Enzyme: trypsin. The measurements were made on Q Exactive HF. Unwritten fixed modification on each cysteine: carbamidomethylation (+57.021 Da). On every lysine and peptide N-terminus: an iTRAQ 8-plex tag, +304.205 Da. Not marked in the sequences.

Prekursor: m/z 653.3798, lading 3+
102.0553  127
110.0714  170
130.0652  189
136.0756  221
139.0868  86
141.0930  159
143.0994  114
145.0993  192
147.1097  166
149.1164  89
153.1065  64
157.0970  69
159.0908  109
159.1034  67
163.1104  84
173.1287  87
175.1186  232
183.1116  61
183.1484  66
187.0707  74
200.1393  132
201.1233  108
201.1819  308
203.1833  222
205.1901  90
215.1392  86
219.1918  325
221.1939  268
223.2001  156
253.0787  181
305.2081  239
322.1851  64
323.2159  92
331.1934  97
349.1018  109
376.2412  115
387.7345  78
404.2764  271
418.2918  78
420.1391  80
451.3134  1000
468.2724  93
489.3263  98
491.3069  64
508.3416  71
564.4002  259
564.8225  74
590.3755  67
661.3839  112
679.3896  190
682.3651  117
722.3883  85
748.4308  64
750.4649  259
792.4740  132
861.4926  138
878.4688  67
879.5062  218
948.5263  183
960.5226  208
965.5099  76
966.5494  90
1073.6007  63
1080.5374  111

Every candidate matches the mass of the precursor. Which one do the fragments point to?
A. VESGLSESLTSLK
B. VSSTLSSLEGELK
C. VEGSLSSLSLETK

Answer: B
In terms of matched b and y ions, the counts are 3 for A, 8 for B and 2 for C.

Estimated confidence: secure, 99%
Peak identities: 102.0553 (imm E) | 404.2764 (b1) | 451.3134 (y1) | 491.3069 (b2) | 564.4002 (y2) | 661.3839 (b4-H2O) | 679.3896 (b4) | 750.4649 (y4) | 792.4740 (b5) | 861.4926 (b6-H2O) | 879.5062 (b6) | 948.5263 (b7-H2O)